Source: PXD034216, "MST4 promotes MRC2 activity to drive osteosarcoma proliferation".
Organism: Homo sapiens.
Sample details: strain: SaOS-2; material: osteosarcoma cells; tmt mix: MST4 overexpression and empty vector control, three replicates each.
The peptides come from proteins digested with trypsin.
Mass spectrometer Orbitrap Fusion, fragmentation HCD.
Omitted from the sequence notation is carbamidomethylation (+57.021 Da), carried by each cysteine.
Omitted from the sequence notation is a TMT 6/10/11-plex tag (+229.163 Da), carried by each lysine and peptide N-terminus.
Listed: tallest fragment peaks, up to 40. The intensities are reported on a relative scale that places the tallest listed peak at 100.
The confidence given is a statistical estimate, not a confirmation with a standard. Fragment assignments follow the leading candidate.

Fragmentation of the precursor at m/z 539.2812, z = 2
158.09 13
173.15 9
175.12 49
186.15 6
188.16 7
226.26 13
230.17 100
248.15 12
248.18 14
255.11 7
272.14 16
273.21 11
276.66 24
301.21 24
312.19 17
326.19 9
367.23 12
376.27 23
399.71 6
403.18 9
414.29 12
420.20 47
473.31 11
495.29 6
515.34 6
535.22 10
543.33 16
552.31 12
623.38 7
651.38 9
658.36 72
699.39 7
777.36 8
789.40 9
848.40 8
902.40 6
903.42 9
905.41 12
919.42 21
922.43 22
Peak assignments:
175.12	y1
420.20	y3
535.22	y4
777.36	y6
301.21	b1
414.29	b2
543.33	b3
658.36	b4
789.40	b5
158.09	y1-NH3
272.14	y2-NH3
403.18	y3-NH3
273.21	a1
515.34	a3
230.17	tag ion
Assignment: ALEDMNR (confidence 99%)
Modifications: only the fixed ones | Precursor error: -0.8 ppm | Species: Homo sapiens | Neutral mass: 1076.548 Da | Residues the ladder does not order: none